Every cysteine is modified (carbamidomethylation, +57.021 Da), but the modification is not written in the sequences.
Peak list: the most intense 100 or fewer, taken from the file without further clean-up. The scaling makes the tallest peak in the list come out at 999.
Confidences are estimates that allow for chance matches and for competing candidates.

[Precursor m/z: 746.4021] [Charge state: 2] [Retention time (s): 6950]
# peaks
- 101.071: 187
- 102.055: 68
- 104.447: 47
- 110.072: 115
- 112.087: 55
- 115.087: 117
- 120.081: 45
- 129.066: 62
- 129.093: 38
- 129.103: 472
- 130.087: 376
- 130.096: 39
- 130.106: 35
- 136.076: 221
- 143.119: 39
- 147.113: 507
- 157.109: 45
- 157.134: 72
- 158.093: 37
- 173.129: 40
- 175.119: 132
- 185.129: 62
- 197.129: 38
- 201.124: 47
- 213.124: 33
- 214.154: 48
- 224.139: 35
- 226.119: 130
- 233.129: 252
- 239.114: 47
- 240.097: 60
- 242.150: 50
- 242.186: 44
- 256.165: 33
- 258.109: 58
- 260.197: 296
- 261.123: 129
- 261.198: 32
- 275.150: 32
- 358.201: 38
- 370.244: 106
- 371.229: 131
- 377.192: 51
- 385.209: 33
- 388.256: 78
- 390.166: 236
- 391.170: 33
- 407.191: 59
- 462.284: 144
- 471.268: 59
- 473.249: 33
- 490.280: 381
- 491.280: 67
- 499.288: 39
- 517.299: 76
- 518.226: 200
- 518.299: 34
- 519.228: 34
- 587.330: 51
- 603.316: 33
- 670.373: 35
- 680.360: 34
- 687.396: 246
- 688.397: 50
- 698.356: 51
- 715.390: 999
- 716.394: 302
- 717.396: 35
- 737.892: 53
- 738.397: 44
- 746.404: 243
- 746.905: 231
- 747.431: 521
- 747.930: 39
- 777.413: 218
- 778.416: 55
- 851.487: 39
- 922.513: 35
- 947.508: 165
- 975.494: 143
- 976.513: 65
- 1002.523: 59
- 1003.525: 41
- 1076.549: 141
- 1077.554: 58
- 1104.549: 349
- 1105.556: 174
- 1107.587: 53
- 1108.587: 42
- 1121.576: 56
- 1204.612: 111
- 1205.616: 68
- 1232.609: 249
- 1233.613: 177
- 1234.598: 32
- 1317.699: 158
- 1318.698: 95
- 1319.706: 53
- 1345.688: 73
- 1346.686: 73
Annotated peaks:
147.113  y1
260.197  y2
388.256  y3
517.299  y4
680.360  y5
777.413  y6
1002.523  y8
377.192  b3
490.280  b4
587.330  b5
715.390  b6
358.201  b6++
975.494  b8
1104.549  b9
1232.609  b10
1345.688  b11
129.103  y1-H2O
130.087  y1-NH3
242.186  y2-H2O
370.244  y3-H2O
371.229  y3-NH3
499.288  y4-H2O
1317.699  y11-H2O
473.249  b4-NH3
698.356  b6-NH3
462.284  a4
687.396  a6
947.508  a8
1076.549  a9
1204.612  a10
737.892  prec-NH3++
746.404  prec++
214.154  internal QL-CO
226.119  internal PQ
233.129  internal PY-CO
240.097  internal EQ-H2O
242.150  internal QL
258.109  internal EQ
261.123  internal PY
390.166  internal PYE
518.226  internal QPYE
101.071  imm Q
102.055  imm E
112.087  imm R-NH3
136.076  imm Y
130.106  y1-H2O M+1
261.198  y2 M+1
391.170  internal PYE M+1
491.280  b4 M+1
518.299  y4 M+1
519.228  internal QPYE M+1
688.397  a6 M+1
716.394  b6 M+1
717.396  b6 M+2
738.397  prec-NH3++ M+1
746.905  prec++ M+1
778.416  y6 M+1
1003.525  y8 M+1
1077.554  a9 M+1
1105.556  b9 M+1
1205.616  a10 M+1
1233.613  b10 M+1
1318.698  y11-H2O M+1
1319.706  y11-H2O M+2
1346.686  b11 M+1
Suggested sequence: RYGLPQPYEQLK
Chance of being right: 99%
Formula: C69H106N18O19 | Precursor mass error: +1.0 ppm | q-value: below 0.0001 | Species: Bordetella bronchiseptica | Neutral mass: 1490.790 Da | Residues whose order the peaks leave open: R1-G3

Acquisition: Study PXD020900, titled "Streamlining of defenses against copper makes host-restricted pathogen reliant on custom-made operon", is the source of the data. The sample was taken from Bordetella bronchiseptica. Digestion: trypsin. These spectra were measured on Q Exactive.